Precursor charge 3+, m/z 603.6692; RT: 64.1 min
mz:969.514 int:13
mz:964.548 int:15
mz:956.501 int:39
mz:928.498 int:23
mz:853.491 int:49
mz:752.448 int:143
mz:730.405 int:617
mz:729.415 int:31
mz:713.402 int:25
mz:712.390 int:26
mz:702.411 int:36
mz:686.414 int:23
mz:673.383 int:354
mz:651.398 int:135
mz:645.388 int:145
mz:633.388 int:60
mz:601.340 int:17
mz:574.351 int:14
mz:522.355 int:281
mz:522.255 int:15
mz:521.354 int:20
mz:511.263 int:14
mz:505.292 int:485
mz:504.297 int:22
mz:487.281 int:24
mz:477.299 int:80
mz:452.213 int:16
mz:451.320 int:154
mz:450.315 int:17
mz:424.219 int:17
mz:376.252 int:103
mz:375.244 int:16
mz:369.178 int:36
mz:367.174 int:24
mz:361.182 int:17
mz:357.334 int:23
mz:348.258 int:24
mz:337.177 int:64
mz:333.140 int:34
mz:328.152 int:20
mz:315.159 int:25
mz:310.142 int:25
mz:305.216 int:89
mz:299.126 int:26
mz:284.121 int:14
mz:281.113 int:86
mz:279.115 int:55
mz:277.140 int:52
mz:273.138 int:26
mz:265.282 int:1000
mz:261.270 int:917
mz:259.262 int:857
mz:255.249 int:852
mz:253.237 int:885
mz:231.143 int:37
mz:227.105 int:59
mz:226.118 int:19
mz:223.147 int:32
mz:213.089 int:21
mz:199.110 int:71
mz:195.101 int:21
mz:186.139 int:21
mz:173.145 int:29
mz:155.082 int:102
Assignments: 226.118 internal PAG, 305.216 intact tag, 310.142 internal PET-18, 328.152 internal PET, 348.258 a1, 376.252 b1, 451.320 y1, 452.213 internal PAGPE, 477.299 a2, 487.281 b2-18, 505.292 b2, 522.355 y2, 574.351 a3, 633.388 y3-18, 645.388 a4, 651.398 y3, 673.383 b4, 702.411 a5, 712.390 b5-18, 730.405 b5, 752.448 y4, 853.491 y5, 956.501 b7
Top candidate: (tmtpro)-AEPAGPETTEAK(tmtpro) (high, 99%)
Formula: C66[13C]14H131N15[15N]4O27
Mass error: +2.5 ppm
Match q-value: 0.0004

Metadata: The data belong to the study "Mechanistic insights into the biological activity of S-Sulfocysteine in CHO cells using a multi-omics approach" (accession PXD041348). The analysed material came from Cricetulus griseus. Digestion of the proteins employed trypsin. Data acquired on timsTOF Pro.